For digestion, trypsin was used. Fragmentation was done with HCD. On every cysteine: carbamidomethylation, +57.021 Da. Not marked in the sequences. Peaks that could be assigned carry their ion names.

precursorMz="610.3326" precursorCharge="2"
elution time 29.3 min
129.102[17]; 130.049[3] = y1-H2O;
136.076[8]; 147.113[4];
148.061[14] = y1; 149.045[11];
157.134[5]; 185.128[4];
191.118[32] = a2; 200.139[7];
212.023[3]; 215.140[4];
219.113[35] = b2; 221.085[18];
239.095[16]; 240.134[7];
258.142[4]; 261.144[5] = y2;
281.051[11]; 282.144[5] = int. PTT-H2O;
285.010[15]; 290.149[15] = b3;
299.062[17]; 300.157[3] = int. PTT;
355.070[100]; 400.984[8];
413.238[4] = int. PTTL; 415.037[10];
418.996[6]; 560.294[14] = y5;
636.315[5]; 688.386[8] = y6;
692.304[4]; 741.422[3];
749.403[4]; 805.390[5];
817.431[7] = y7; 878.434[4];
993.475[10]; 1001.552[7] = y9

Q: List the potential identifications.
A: FAALEKPTTLE [high, 99%]

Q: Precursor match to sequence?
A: Calculation gives m/z 610.3321, hence an error of +0.9 ppm.

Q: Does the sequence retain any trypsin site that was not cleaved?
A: Count: 0.

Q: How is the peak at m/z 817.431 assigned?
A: The ion at m/z 817.431 is y7, corresponding to the last 7 residues (EKPTTLE), charge 1+.

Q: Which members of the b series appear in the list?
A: b2 and b3.